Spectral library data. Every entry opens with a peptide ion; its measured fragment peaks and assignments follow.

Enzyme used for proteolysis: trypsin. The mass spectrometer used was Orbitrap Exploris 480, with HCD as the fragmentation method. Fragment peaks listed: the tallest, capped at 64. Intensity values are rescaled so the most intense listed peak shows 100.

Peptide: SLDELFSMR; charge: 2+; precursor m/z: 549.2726
BEGIN PEAKS
110.072:13
120.081:41 immonium F
136.076:40
146.771:6
159.093:7
163.097:7
164.577:6
173.129:100 a2
175.120:10 y1
201.125:27 b2
211.146:11
245.079:12 internal-DE
260.195:7
316.154:18 b3
358.165:8 internal-LDE
385.259:6
393.196:13 y3
470.337:17
494.286:10
508.284:13
530.577:6
540.261:45 y4
541.375:13
543.800:9
601.313:60
622.838:11
636.831:44
653.351:35 y5
672.354:21
753.882:7
782.390:26 y6
783.406:8
897.420:98 y7
END PEAKS
Confidence: 99%